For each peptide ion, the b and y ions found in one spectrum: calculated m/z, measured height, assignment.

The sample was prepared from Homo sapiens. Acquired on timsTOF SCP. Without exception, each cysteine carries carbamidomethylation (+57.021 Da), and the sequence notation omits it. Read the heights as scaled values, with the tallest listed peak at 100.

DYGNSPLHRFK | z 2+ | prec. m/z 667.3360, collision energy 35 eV
[279.098,29%] [b2] [294.181,48%] [y2] [336.119,24%] [b3] [450.162,100%] [b4] [450.282,34%] [y3] [537.194,33%] [b5]
[587.341,47%] [y4] [634.247,18%] [b6] [700.425,29%] [y5] [747.331,41%] [b7] [797.478,63%] [y6] [884.390,19%] [b8]
[884.510,43%] [y7] [1040.491,33%] [b9] [1055.574,30%] [y9] [1218.638,28%] [y10]

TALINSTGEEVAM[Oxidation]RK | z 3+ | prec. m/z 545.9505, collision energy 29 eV
[286.176,40%] [b3] [303.214,13%] [y2] [310.681,23%] [y5^2] [399.260,44%] [b4] [439.724,24%] [y7^2] [450.249,29%] [y3]
[468.234,50%] [y8^2] [513.303,11%] [b5] [518.758,19%] [y9^2] [521.286,17%] [y4] [562.274,23%] [y10^2] [600.335,28%] [b6]
[619.296,100%] [y11^2] [620.355,14%] [y5] [675.838,57%] [y12^2] [701.383,26%] [b7] [732.380,41%] [y13^2] [749.397,21%] [y6]
[767.898,10%] [y14^2] [878.440,16%] [y7] [887.447,29%] [b9] [935.461,31%] [y8] [1016.490,12%] [b10] [1036.509,4%] [y9]
[1123.541,13%] [y10] [1237.584,13%] [y11]

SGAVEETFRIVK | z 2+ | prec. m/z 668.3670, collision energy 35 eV
[315.166,100%] [b4] [359.265,47%] [y3] [444.209,53%] [b5] [573.251,99%] [b6] [662.435,58%] [y5] [674.299,87%] [b7]
[763.482,57%] [y6] [892.525,61%] [y7] [977.469,22%] [b9] [1021.568,48%] [y8]

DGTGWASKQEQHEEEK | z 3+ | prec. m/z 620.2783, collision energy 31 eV
[274.103,40%] [b3] [276.155,68%] [y2] [405.198,35%] [y3] [517.204,51%] [b5] [528.733,26%] [y8^2] [534.241,28%] [y4]
[592.781,62%] [y9^2] [636.297,79%] [y10^2] [663.297,35%] [b12^2] [671.299,33%] [y5] [671.815,100%] [y11^2] [727.818,71%] [b13^2]
[764.855,63%] [y12^2] [792.340,63%] [b14^2] [793.366,64%] [y13^2] [799.358,31%] [y6] [843.890,11%] [y14^2] [1060.469,49%] [b10]
[1184.554,29%] [y9]

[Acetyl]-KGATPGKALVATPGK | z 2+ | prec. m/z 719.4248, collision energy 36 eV
[299.171,100%] [b3] [301.187,74%] [y3] [402.235,89%] [y4] [473.272,67%] [y5] [572.340,54%] [y6] [682.388,35%] [b7]
[685.424,65%] [y7] [756.461,95%] [y8] [866.509,28%] [b9] [965.578,50%] [b10] [1036.615,37%] [b11] [1137.663,35%] [b12]

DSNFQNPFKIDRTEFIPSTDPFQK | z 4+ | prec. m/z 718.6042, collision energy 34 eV
[422.240,100%] [y3] [460.230,85%] [y8^2] [464.178,45%] [b4] [519.293,55%] [y4] [592.236,26%] [b5] [634.320,57%] [y5]
[706.279,34%] [b6] [735.367,50%] [y6] [822.399,39%] [y7] [846.902,21%] [b14^2] [919.452,51%] [y8] [920.437,41%] [b15^2]
[976.979,49%] [b16^2] [1069.021,28%] [b18^2] [1083.565,48%] [y18^2]

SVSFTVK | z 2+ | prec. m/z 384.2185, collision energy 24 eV
[187.108,9%] [b2] [347.229,63%] [y3] [494.297,52%] [y4] [581.329,100%] [y5] [680.398,85%] [y6]

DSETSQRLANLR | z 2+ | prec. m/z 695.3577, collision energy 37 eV
[332.109,93%] [b3] [402.246,57%] [y3] [433.157,35%] [b4] [473.283,72%] [y4] [586.367,100%] [y5] [648.247,71%] [b6]
[804.348,46%] [b7]